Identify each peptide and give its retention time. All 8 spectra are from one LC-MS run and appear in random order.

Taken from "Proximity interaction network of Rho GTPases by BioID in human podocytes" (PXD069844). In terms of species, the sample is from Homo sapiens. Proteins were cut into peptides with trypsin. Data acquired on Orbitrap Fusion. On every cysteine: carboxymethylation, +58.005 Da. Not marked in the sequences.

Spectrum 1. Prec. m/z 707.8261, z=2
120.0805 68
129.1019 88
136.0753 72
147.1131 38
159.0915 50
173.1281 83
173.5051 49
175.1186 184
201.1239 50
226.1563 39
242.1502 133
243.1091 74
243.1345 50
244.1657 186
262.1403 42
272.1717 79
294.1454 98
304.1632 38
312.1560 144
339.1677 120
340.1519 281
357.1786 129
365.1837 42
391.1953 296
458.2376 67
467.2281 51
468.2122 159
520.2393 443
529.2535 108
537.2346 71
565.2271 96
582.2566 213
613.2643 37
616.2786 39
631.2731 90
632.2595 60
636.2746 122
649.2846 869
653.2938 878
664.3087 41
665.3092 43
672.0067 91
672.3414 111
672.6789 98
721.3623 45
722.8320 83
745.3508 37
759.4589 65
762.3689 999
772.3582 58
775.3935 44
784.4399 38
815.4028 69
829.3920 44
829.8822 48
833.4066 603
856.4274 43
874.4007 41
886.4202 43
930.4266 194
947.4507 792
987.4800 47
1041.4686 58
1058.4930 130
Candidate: [-17.0265]-QDLQNALEESER
Chance of being right: 99%
Other contenders: n/a
Marked peaks:
120.0805 68 unassigned
129.1019 88 unassigned
136.0753 72 unassigned
147.1131 38 unassigned
159.0915 50 unassigned
173.1281 83 unassigned
173.5051 49 unassigned
175.1186 184 y1+
201.1239 50 unassigned
226.1563 39 unassigned
242.1502 133 internal-LQ
243.1091 74 internal-QN
243.1345 50 internal-LE
244.1657 186 unassigned
262.1403 42 unassigned
272.1717 79 unassigned
294.1454 98 unassigned
304.1632 38 y2+
312.1560 144 a3+
339.1677 120 unassigned
340.1519 281 b3+
357.1786 129 internal-DLQ
365.1837 42 unassigned
391.1953 296 y3+
458.2376 67 unassigned
467.2281 51 unassigned
468.2122 159 b4+
520.2393 443 y4+
529.2535 108 y9-H2O++
537.2346 71 unassigned
565.2271 96 b5-NH3+
582.2566 213 b5+
613.2643 37 unassigned
616.2786 39 unassigned
631.2731 90 y5-H2O+
632.2595 60 y5-NH3+
636.2746 122 unassigned
649.2846 869 y5+
653.2938 878 b6+
664.3087 41 unassigned
665.3092 43 unassigned
672.0067 91 unassigned
672.3414 111 unassigned
672.6789 98 unassigned
721.3623 45 unassigned
722.8320 83 unassigned
745.3508 37 unassigned
759.4589 65 unassigned
762.3689 999 y6+
772.3582 58 unassigned
775.3935 44 unassigned
784.4399 38 unassigned
815.4028 69 y7-H2O+
829.3920 44 unassigned
829.8822 48 unassigned
833.4066 603 y7+
856.4274 43 unassigned
874.4007 41 unassigned
886.4202 43 unassigned
930.4266 194 y8-NH3+
947.4507 792 y8+
987.4800 47 unassigned
1041.4686 58 unassigned
1058.4930 130 unassigned
RT (min): 106.9

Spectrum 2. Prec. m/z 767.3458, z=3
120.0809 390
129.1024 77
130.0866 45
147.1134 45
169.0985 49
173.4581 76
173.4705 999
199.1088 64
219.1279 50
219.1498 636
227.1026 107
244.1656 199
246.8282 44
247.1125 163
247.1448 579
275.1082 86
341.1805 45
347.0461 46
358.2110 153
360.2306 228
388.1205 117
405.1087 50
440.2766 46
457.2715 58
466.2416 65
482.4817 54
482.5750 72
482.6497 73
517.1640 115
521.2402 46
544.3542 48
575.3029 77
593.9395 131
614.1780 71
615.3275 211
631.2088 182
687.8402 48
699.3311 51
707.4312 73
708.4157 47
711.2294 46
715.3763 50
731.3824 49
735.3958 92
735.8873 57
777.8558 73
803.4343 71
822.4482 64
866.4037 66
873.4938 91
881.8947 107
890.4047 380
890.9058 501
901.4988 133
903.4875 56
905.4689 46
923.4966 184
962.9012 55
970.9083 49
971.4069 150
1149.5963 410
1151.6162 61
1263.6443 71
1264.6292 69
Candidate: FVLCPECENPETDLHVNPK
Chance of being right: 99%
Other contenders: n/a
Marked peaks:
120.0809 390 imm(F)
129.1024 77 y1-H2O+
130.0866 45 y1-NH3+
147.1134 45 y1+
169.0985 49 unassigned
173.4581 76 unassigned
173.4705 999 unassigned
199.1088 64 internal-PE-CO
219.1279 50 unassigned
219.1498 636 a2+
227.1026 107 internal-PE
244.1656 199 y2+
246.8282 44 unassigned
247.1125 163 internal-LC-CO
247.1448 579 b2+
275.1082 86 internal-LC
341.1805 45 y3-NH3+
347.0461 46 unassigned
358.2110 153 y3+
360.2306 228 b3+
388.1205 117 internal-CPE
405.1087 50 internal-CEN
440.2766 46 unassigned
457.2715 58 y4+
466.2416 65 unassigned
482.4817 54 unassigned
482.5750 72 unassigned
482.6497 73 unassigned
517.1640 115 internal-PECE
521.2402 46 b4+
544.3542 48 unassigned
575.3029 77 y10++
593.9395 131 unassigned
614.1780 71 unassigned
615.3275 211 unassigned
631.2088 182 internal-PECEN
687.8402 48 y12-H2O++
699.3311 51 unassigned
707.4312 73 y6+
708.4157 47 unassigned
711.2294 46 unassigned
715.3763 50 unassigned
731.3824 49 unassigned
735.3958 92 unassigned
735.8873 57 unassigned
777.8558 73 unassigned
803.4343 71 unassigned
822.4482 64 y7+
866.4037 66 unassigned
873.4938 91 unassigned
881.8947 107 y15-NH3++
890.4047 380 y15++
890.9058 501 y15++ M+1
901.4988 133 unassigned
903.4875 56 unassigned
905.4689 46 unassigned
923.4966 184 y8+
962.9012 55 b16-H2O++
970.9083 49 y16++
971.4069 150 unassigned
1149.5963 410 y10+
1151.6162 61 unassigned
1263.6443 71 y11+
1264.6292 69 unassigned
Apparently also in the isolation window: QRPYSVAVPAFSQGLDDYGAR (3+, m/z 766.38): 466.2416 [y4+], 731.3824 [b6+], 866.4037 [y8+], 901.4988 [b8+]
RT (min): 102.5

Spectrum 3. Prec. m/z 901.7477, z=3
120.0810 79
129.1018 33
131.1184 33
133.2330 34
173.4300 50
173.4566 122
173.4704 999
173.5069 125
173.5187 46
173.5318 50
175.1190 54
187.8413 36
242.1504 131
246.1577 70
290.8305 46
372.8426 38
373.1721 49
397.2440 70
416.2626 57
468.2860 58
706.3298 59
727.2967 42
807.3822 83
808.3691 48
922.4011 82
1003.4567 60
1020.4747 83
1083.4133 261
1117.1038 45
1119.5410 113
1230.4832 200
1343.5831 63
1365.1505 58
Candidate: LQTGFTENEVLQIFCDTCEAVAR
Chance of being right: 99%
Other contenders: n/a
Marked peaks:
120.0810 79 imm(F)
129.1018 33 unassigned
131.1184 33 unassigned
133.2330 34 unassigned
173.4300 50 unassigned
173.4566 122 unassigned
173.4704 999 unassigned
173.5069 125 unassigned
173.5187 46 unassigned
173.5318 50 unassigned
175.1190 54 y1+
187.8413 36 unassigned
242.1504 131 b2+
246.1577 70 y2+
290.8305 46 unassigned
372.8426 38 unassigned
373.1721 49 unassigned
397.2440 70 unassigned
416.2626 57 y4+
468.2860 58 unassigned
706.3298 59 y6+
727.2967 42 y12-H2O++
807.3822 83 y7+
808.3691 48 unassigned
922.4011 82 y8+
1003.4567 60 b9-NH3+
1020.4747 83 b9+
1083.4133 261 y9+
1117.1038 45 unassigned
1119.5410 113 b10+
1230.4832 200 y10+
1343.5831 63 y11+
1365.1505 58 unassigned
RT (min): 167.8

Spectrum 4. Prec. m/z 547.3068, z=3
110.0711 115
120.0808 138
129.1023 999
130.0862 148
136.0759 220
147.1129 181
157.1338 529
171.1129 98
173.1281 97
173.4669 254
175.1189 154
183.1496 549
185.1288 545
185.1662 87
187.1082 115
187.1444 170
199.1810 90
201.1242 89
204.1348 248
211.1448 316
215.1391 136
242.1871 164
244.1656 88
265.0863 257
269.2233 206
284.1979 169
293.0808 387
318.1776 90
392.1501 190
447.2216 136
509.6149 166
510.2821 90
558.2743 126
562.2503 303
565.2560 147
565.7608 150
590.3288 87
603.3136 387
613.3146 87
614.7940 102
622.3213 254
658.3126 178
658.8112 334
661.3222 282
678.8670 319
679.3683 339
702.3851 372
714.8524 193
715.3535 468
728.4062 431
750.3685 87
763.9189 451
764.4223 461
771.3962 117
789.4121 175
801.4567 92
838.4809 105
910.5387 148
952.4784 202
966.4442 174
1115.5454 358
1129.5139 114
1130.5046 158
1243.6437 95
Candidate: LAVLKYYKVDENGK
Chance of being right: 99%
Other contenders: n/a
Marked peaks:
110.0711 115 unassigned
120.0808 138 unassigned
129.1023 999 y1-H2O+
130.0862 148 y1-NH3+
136.0759 220 imm(Y)
147.1129 181 y1+
157.1338 529 a2+
171.1129 98 unassigned
173.1281 97 unassigned
173.4669 254 unassigned
175.1189 154 unassigned
183.1496 549 unassigned
185.1288 545 b2+
185.1662 87 unassigned
187.1082 115 y2-NH3+
187.1444 170 unassigned
199.1810 90 unassigned
201.1242 89 unassigned
204.1348 248 y2+
211.1448 316 unassigned
215.1391 136 unassigned
242.1871 164 unassigned
244.1656 88 unassigned
265.0863 257 unassigned
269.2233 206 unassigned
284.1979 169 b3+
293.0808 387 unassigned
318.1776 90 y3+
392.1501 190 unassigned
447.2216 136 y4+
509.6149 166 y13+++
510.2821 90 unassigned
558.2743 126 y9++
562.2503 303 y5+
565.2560 147 unassigned
565.7608 150 unassigned
590.3288 87 unassigned
603.3136 387 unassigned
613.3146 87 y10-H2O++
614.7940 102 unassigned
622.3213 254 y10++
658.3126 178 unassigned
658.8112 334 unassigned
661.3222 282 y6+
678.8670 319 y11++
679.3683 339 y11++ M+1
702.3851 372 unassigned
714.8524 193 unassigned
715.3535 468 unassigned
728.4062 431 y12++
750.3685 87 unassigned
763.9189 451 y13++
764.4223 461 y13++ M+1
771.3962 117 y7-H2O+
789.4121 175 y7+
801.4567 92 unassigned
838.4809 105 unassigned
910.5387 148 unassigned
952.4784 202 y8+
966.4442 174 unassigned
1115.5454 358 y9+
1129.5139 114 unassigned
1130.5046 158 unassigned
1243.6437 95 y10+
RT (min): 68.7

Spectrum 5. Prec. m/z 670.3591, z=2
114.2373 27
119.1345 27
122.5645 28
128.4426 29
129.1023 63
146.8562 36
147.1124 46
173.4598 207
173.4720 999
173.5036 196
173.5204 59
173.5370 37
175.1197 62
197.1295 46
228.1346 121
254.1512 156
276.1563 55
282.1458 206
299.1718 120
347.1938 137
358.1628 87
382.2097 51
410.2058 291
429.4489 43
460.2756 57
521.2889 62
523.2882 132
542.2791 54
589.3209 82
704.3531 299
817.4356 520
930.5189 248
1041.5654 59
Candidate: [-17.0265]-QAVQILDELAEK
Chance of being right: 99%
Other contenders: n/a
Marked peaks:
114.2373 27 unassigned
119.1345 27 unassigned
122.5645 28 unassigned
128.4426 29 unassigned
129.1023 63 y1-H2O+
146.8562 36 unassigned
147.1124 46 y1+
173.4598 207 unassigned
173.4720 999 unassigned
173.5036 196 unassigned
173.5204 59 unassigned
173.5370 37 unassigned
175.1197 62 unassigned
197.1295 46 unassigned
228.1346 121 internal-VQ
254.1512 156 a3+
276.1563 55 y2+
282.1458 206 b3+
299.1718 120 internal-AVQ
347.1938 137 y3+
358.1628 87 internal-LDE
382.2097 51 a4+
410.2058 291 b4+
429.4489 43 unassigned
460.2756 57 y4+
521.2889 62 unassigned
523.2882 132 b5+
542.2791 54 unassigned
589.3209 82 y5+
704.3531 299 y6+
817.4356 520 y7+
930.5189 248 y8+
1041.5654 59 unassigned
RT (min): 148.0

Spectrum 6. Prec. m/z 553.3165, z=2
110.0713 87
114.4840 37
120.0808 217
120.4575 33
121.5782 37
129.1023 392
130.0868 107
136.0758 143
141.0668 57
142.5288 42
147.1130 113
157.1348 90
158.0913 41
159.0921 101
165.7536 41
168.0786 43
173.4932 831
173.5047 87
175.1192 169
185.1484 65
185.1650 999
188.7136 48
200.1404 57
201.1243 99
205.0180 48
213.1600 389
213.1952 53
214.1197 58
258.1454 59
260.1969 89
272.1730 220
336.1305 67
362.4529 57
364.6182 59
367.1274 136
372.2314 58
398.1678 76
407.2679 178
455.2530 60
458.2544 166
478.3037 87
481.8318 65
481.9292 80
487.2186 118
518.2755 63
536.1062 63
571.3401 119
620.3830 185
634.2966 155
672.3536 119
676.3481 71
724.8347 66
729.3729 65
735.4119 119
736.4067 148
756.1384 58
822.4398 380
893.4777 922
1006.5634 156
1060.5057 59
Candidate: VLASDAAAFLK
Chance of being right: 99%
Other contenders: n/a
Marked peaks:
110.0713 87 unassigned
114.4840 37 unassigned
120.0808 217 imm(F)
120.4575 33 unassigned
121.5782 37 unassigned
129.1023 392 y1-H2O+
130.0868 107 y1-NH3+
136.0758 143 unassigned
141.0668 57 unassigned
142.5288 42 unassigned
147.1130 113 y1+
157.1348 90 unassigned
158.0913 41 unassigned
159.0921 101 unassigned
165.7536 41 unassigned
168.0786 43 unassigned
173.4932 831 unassigned
173.5047 87 unassigned
175.1192 169 unassigned
185.1484 65 unassigned
185.1650 999 a2+
188.7136 48 unassigned
200.1404 57 unassigned
201.1243 99 unassigned
205.0180 48 unassigned
213.1600 389 b2+
213.1952 53 unassigned
214.1197 58 internal-AAA
258.1454 59 unassigned
260.1969 89 y2+
272.1730 220 unassigned
336.1305 67 unassigned
362.4529 57 unassigned
364.6182 59 unassigned
367.1274 136 unassigned
372.2314 58 unassigned
398.1678 76 unassigned
407.2679 178 y3+
455.2530 60 unassigned
458.2544 166 unassigned
478.3037 87 y4+
481.8318 65 unassigned
481.9292 80 unassigned
487.2186 118 unassigned
518.2755 63 unassigned
536.1062 63 unassigned
571.3401 119 unassigned
620.3830 185 y6+
634.2966 155 unassigned
672.3536 119 unassigned
676.3481 71 unassigned
724.8347 66 unassigned
729.3729 65 unassigned
735.4119 119 y7+
736.4067 148 unassigned
756.1384 58 unassigned
822.4398 380 y8+
893.4777 922 y9+
1006.5634 156 y10+
1060.5057 59 unassigned
RT (min): 96.5

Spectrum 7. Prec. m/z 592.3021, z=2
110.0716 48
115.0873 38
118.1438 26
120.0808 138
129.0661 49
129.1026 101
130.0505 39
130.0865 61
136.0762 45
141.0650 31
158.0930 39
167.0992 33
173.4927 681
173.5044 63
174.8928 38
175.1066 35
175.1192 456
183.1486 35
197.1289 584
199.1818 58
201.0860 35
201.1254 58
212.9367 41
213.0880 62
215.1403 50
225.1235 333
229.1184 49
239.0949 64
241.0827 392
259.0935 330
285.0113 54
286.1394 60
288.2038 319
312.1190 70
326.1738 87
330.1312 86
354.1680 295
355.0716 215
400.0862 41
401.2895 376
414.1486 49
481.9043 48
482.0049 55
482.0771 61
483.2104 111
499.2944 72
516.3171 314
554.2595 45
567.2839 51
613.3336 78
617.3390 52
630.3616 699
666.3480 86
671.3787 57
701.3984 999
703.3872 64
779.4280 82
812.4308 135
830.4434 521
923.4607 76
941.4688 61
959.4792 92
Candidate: [-17.0265]-QLEEANDLLR
Chance of being right: 99%
Other contenders: n/a
Marked peaks:
110.0716 48 unassigned
115.0873 38 unassigned
118.1438 26 unassigned
120.0808 138 unassigned
129.0661 49 unassigned
129.1026 101 unassigned
130.0505 39 unassigned
130.0865 61 unassigned
136.0762 45 unassigned
141.0650 31 unassigned
158.0930 39 y1-NH3+
167.0992 33 unassigned
173.4927 681 unassigned
173.5044 63 unassigned
174.8928 38 unassigned
175.1066 35 unassigned
175.1192 456 y1+
183.1486 35 unassigned
197.1289 584 a2+
199.1818 58 unassigned
201.0860 35 internal-EA
201.1254 58 internal-DL-CO
212.9367 41 unassigned
213.0880 62 unassigned
215.1403 50 unassigned
225.1235 333 b2+
229.1184 49 internal-DL
239.0949 64 unassigned
241.0827 392 internal-EE-H2O
259.0935 330 internal-EE
285.0113 54 unassigned
286.1394 60 unassigned
288.2038 319 y2+
312.1190 70 internal-EEA-H2O
326.1738 87 a3+
330.1312 86 internal-EEA
354.1680 295 b3+
355.0716 215 unassigned
400.0862 41 unassigned
401.2895 376 y3+
414.1486 49 unassigned
481.9043 48 unassigned
482.0049 55 unassigned
482.0771 61 unassigned
483.2104 111 b4+
499.2944 72 y4-NH3+
516.3171 314 y4+
554.2595 45 unassigned
567.2839 51 unassigned
613.3336 78 y5-NH3+
617.3390 52 unassigned
630.3616 699 y5+
666.3480 86 unassigned
671.3787 57 unassigned
701.3984 999 y6+
703.3872 64 unassigned
779.4280 82 unassigned
812.4308 135 y7-H2O+
830.4434 521 y7+
923.4607 76 unassigned
941.4688 61 y8-H2O+
959.4792 92 y8+
RT (min): 121.4

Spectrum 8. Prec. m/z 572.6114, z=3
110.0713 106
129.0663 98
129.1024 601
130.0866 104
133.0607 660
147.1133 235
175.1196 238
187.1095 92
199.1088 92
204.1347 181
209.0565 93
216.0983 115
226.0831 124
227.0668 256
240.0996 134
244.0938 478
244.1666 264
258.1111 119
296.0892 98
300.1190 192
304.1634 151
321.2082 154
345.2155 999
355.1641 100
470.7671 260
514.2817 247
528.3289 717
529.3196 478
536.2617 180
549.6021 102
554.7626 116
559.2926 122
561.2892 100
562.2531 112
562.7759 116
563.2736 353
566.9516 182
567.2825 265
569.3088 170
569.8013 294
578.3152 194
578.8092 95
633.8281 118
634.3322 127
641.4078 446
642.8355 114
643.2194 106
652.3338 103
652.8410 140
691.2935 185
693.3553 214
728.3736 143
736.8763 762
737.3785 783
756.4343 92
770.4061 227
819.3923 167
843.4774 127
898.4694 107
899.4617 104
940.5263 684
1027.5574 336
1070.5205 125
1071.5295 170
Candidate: DQSTEQSPSDLPQRK
Chance of being right: 99%
Other contenders: n/a
Marked peaks:
110.0713 106 unassigned
129.0663 98 unassigned
129.1024 601 y1-H2O+
130.0866 104 y1-NH3+
133.0607 660 unassigned
147.1133 235 y1+
175.1196 238 unassigned
187.1095 92 unassigned
199.1088 92 unassigned
204.1347 181 unassigned
209.0565 93 unassigned
216.0983 115 a2+
226.0831 124 b2-H2O+
227.0668 256 b2-NH3+
240.0996 134 internal-EQ-H2O
244.0938 478 b2+
244.1666 264 unassigned
258.1111 119 internal-EQ
296.0892 98 unassigned
300.1190 192 internal-PSD
304.1634 151 unassigned
321.2082 154 y5++
345.2155 999 unassigned
355.1641 100 unassigned
470.7671 260 y8++
514.2817 247 y9++
528.3289 717 y4+
529.3196 478 unassigned
536.2617 180 unassigned
549.6021 102 unassigned
554.7626 116 unassigned
559.2926 122 unassigned
561.2892 100 unassigned
562.2531 112 unassigned
562.7759 116 unassigned
563.2736 353 unassigned
566.9516 182 unassigned
567.2825 265 unassigned
569.3088 170 y10-H2O++
569.8013 294 y10-NH3++
578.3152 194 y10++
578.8092 95 unassigned
633.8281 118 y11-H2O++
634.3322 127 y11-H2O++ M+1
641.4078 446 y5+
642.8355 114 y11++
643.2194 106 unassigned
652.3338 103 unassigned
652.8410 140 unassigned
691.2935 185 unassigned
693.3553 214 y12++
728.3736 143 unassigned
736.8763 762 y13++
737.3785 783 y13++ M+1
756.4343 92 y6+
770.4061 227 unassigned
819.3923 167 unassigned
843.4774 127 y7+
898.4694 107 unassigned
899.4617 104 unassigned
940.5263 684 y8+
1027.5574 336 y9+
1070.5205 125 unassigned
1071.5295 170 unassigned
RT (min): 41.5